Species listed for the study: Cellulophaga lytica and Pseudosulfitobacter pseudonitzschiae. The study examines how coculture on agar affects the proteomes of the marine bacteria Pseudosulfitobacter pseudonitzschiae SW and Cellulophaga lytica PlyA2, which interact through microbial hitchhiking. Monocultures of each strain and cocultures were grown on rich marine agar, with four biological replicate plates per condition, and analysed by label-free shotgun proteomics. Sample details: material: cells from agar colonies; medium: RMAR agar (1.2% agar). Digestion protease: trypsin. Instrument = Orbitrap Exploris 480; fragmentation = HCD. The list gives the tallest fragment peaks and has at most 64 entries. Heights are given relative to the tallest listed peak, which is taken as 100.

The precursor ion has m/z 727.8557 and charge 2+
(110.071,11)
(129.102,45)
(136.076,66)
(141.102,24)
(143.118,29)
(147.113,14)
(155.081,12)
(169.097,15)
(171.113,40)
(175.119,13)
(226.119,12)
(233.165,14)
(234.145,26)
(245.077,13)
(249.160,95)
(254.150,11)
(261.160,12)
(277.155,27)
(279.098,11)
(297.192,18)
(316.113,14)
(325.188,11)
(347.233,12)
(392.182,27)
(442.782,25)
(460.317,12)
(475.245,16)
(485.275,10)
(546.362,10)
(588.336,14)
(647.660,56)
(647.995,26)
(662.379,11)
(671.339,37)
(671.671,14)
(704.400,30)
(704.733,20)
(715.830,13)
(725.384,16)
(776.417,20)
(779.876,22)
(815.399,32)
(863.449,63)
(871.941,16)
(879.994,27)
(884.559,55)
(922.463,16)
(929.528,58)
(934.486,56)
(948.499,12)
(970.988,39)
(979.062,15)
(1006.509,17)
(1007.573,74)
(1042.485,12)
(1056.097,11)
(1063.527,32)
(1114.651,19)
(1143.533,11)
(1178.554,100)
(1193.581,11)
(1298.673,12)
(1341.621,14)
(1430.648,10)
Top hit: LYDEASNSDLISK (99%)
Precursor error: +2.2 ppm | Explained intensity: 39% | Backbone bonds with an ion: 11 of 12 | Protein: TonB-dependent receptor plug (Celly_2141, F0REY7) | Position in protein: 860-872 | Species: Cellulophaga lytica | Measured neutral mass: 1453.697 Da | Residues whose order the peaks leave open: S8-D9
Peak labels:
m/z 147.113: y1
m/z 234.145: y2
m/z 347.233: y3
m/z 460.317: y4
m/z 662.379: y6
m/z 776.417: y7
m/z 863.449: y8
m/z 934.486: y9
m/z 1063.527: y10
m/z 1178.554: y11
m/z 1341.621: y12
m/z 277.155: b2
m/z 392.182: b3
m/z 129.102: y1-H2O
m/z 249.160: a2
m/z 316.113: DEA internal
m/z 136.076: Y immonium
Probably co-isolated: AVAPTIAKDATTGEMHLYHR (3+), giving b2 171.113, y1 175.119, y3 475.245, y5 725.384, y8 1042.485, y9 1143.533, y12 1430.648